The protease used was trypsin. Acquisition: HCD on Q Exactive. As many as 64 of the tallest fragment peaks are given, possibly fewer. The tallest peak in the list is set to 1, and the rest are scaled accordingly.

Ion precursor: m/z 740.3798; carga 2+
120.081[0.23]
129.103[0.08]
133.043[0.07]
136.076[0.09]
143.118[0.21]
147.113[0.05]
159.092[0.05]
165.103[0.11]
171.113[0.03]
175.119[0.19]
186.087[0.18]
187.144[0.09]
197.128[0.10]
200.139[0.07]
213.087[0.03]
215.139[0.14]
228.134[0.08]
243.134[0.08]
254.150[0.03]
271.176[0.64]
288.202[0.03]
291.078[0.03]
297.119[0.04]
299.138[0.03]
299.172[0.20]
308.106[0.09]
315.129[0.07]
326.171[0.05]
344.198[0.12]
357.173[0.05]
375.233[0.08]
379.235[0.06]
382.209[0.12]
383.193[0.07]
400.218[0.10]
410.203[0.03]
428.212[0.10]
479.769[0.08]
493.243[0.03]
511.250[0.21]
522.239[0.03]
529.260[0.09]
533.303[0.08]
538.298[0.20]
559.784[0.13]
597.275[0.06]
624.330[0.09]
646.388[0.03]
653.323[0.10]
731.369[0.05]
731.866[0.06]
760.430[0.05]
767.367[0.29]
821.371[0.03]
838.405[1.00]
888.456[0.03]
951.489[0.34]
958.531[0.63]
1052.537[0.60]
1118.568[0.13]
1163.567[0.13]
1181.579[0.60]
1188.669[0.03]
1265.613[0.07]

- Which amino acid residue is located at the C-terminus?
  Arginine, i.e. R.

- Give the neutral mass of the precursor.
  1478.745 Da, obtained as 2 × (m/z − 1.00728).

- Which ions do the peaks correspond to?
  175.119 y1 +R, 375.233 y3 +TV, 533.303 y5 +GT, 646.388 y6 +L, 760.430 y7 +N, 958.531 y9 +PT, 479.769 y9 2+, 1118.568 y10 +C(+57.02), 559.784 y10 2+, 215.139 b2 +LT, 522.239 b4 +FC(+57.02), 197.128 b2-H2O, 344.198 b3-H2O, 187.144 a2, 731.866 precursor-NH3 2+, 120.081 imm(F), 133.043 imm(C(cam))

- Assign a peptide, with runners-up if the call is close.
  LTFC(+57.02)PTNLGTTVR
Assignment confidence: 0.90